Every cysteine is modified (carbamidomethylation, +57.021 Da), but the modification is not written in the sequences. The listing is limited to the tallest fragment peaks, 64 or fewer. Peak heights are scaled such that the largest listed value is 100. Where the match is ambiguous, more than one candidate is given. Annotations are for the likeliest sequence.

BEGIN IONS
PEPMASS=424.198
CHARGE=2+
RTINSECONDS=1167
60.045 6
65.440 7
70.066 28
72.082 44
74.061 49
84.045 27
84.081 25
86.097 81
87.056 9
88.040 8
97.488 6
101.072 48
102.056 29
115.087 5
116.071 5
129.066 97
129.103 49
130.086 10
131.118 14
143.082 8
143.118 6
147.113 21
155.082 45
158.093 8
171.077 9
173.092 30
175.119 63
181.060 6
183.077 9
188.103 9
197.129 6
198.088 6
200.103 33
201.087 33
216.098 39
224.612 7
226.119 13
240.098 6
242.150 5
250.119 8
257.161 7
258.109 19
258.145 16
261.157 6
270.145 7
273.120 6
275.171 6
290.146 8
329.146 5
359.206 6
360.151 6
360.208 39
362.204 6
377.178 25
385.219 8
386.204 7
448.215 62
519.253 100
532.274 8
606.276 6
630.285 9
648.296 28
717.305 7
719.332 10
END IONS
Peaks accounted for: Imm-S at 60.045, Imm-E-H2O at 84.045, Imm-D at 88.040, a2 at 101.072, Imm-E at 102.056, int(AA-CO) at 115.087, b2 at 129.066, int(AA) at 143.082, y1-NH3 at 158.093, int(AE-CO) at 173.092, y1 at 175.119, int(AE-H2O) at 183.077, b3 at 200.103, int(AE) at 201.087, y4-NH3 2+ at 216.098, y4 2+ at 224.612, int(GAE-H2O) at 240.098, int(GAE) at 258.109, y2-NH3 at 273.120, y2 at 290.146, b4 at 329.146, y3-NH3 at 360.151, y3 at 377.178, y4 at 448.215, y5 at 519.253, y6-H2O at 630.285, y6 at 648.296, y7 at 719.332
Candidate sequences: {"AGAEAASDR": 0.99}
Modifications: none | Share of listed intensity explained: 55% | Bond coverage: 7 of 8 | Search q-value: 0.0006 | Observed mass: 846.381 Da | Specificity: one end was not made by the enzyme

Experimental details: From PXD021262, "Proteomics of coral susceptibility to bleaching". The protease here was trypsin. Setup: Q Exactive, HCD.